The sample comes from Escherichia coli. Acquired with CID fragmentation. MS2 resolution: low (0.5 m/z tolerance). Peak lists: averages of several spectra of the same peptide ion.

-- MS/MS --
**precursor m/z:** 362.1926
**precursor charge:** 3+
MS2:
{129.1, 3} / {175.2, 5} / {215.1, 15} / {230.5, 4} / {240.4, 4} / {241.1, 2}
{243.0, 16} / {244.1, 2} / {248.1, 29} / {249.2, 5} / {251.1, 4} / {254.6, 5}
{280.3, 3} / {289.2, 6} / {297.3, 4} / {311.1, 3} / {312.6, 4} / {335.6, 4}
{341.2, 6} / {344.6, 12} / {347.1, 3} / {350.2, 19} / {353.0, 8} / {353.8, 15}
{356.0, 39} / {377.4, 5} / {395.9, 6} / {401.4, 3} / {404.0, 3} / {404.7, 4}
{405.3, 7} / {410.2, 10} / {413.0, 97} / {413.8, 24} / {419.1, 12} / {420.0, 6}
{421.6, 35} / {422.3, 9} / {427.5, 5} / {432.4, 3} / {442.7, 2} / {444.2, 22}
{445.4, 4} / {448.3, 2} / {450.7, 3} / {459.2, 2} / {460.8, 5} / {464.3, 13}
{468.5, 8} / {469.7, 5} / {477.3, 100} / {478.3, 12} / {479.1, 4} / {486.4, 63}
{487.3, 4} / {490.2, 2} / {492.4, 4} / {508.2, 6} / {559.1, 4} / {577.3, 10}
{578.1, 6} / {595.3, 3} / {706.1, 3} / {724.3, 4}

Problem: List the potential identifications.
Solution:
* IEQHLSETK | 99%

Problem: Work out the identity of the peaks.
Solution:
129.1 → y1-H2O
215.1 → a2
243.0 → b2
248.1 → y2
254.6 → b4++
289.2 → y5++
311.1 → b5++
356.0 → p-H2O+++
410.2 → b7-H2O++
419.1 → b7++
421.6 → y7++
464.3 → y4
477.3 → y8-H2O++
486.4 → y8++
490.2 → b4-H2O
508.2 → b4
577.3 → y5

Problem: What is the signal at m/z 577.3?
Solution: m/z: 577.3 | Ion: y5 | Description: the last 5 residues (LSETK), charge 1+